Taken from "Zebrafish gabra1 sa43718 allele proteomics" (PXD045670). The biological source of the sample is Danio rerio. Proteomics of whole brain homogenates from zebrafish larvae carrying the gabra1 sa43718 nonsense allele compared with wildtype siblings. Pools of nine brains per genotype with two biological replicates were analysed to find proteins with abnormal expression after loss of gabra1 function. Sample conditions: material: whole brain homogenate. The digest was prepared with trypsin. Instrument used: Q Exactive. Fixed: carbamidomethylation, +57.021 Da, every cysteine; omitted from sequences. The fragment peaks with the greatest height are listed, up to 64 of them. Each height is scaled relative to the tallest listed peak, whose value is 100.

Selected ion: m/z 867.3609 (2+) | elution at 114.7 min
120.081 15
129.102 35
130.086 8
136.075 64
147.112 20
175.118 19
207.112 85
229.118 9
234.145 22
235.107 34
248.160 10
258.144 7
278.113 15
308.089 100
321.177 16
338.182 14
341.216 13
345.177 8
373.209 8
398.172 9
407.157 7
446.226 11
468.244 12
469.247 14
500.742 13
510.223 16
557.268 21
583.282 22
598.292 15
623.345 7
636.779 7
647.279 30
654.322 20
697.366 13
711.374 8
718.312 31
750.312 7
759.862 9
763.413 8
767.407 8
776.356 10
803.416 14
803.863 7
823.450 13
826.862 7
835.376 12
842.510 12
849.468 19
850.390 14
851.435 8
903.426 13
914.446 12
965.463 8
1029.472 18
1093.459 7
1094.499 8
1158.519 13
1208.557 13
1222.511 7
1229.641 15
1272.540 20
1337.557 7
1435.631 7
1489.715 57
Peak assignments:
147.112 → y1
234.145 → y2
510.223 → y4
647.279 → y5
718.312 → y6
1093.459 → y9
1222.511 → y10
750.312 → y12++
235.107 → b2
398.172 → b3
129.102 → y1-H2O
130.086 → y1-NH3
345.177 → y3-H2O
446.226 → y4-CH4SO
583.282 → y5-CH4SO
654.322 → y6-CH4SO
767.407 → y7-CH4SO
1029.472 → y9-CH4SO
207.112 → a2
407.157 → int YNE
120.081 → imm F
136.075 → imm Y
Likeliest peptide: SFYNEDM(ox)IAHM(ox)ESK, 0.99
Chemical formula: C73H108N18O27S2 | Calculated mass: 1732.7073 Da | Mass error: -0.0 ppm | Cleavages seen: 9 of 13 | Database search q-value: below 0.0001 | Protein's organism: Danio rerio | Stretches of unproven order: S1-F2, D6-I8, M11-E12